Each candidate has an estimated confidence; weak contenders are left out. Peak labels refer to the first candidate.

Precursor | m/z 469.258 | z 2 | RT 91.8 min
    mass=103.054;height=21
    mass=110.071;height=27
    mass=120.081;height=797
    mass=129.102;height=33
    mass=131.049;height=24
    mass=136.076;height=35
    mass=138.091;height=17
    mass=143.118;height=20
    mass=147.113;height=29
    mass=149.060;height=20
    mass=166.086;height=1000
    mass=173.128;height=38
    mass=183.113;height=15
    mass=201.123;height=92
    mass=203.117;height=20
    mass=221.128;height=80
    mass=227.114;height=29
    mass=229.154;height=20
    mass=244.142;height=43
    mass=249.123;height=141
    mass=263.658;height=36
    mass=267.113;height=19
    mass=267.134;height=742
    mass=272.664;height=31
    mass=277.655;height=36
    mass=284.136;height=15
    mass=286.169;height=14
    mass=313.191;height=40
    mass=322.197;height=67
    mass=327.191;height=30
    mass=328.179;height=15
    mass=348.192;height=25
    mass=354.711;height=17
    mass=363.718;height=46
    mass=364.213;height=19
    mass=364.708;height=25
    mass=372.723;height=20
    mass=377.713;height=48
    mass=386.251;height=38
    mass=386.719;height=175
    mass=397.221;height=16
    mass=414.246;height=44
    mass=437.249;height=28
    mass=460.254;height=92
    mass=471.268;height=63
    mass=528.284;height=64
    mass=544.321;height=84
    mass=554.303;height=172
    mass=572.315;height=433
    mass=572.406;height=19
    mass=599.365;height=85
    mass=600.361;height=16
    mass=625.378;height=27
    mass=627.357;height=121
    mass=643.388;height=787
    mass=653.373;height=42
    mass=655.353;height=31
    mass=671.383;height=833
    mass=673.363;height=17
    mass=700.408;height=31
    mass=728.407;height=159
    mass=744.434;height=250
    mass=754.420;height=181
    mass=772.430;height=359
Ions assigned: 120.081: Imm-F; 166.086: y1; 173.128: int. TV-28; 183.113: int. TV-18; 201.123: int. TV; 227.114: b2-17; 244.142: b2; 249.123: y2-18; 267.134: y2; 277.655: b6-18(2+); 284.136: b3-17; 327.191: b7-18(2+); 348.192: y3-18; 377.713: b8-18(2+); 386.251: a4; 386.719: b8(2+); 397.221: b4-17; 414.246: b4; 460.254: p-18(2+); 471.268: b5; 544.321: a6; 554.303: b6-18; 572.315: b6; 643.388: a7; 653.373: b7-18; 671.383: b7; 744.434: a8; 754.420: b8-18; 772.430: b8
Possible identities:
  SRGIGTVTF: 99%
Modified residues: none
Chemical formula: C41H68N12O13
Calculated mass: 936.5029 Da
Explained intensity: 84%
Source protein: Heterogeneous nuclear ribonucleoprotein M (HNRNPM, P52272)
Species: Homo sapiens
Measured neutral mass: 936.501 Da
Order not shown by the fragments: S1-R2, G3-I4

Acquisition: The biological material was derived from Homo sapiens. Sarkosyl-insoluble pellets dissolved in hexafluoroisopropanol, dried, reduced/alkylated in urea, digested with Lys-C then trypsin, desalted on C18/Poros R3 stage tips; label-free LC-MS/MS on Q Exactive Plus Orbitrap. Recorded for this sample: material: brain; extract: sarkosyl-insoluble fraction; method: label-free LC-MS/MS, Q Exactive Plus. The proteins were cleaved with trypsin. Fragmented using HCD.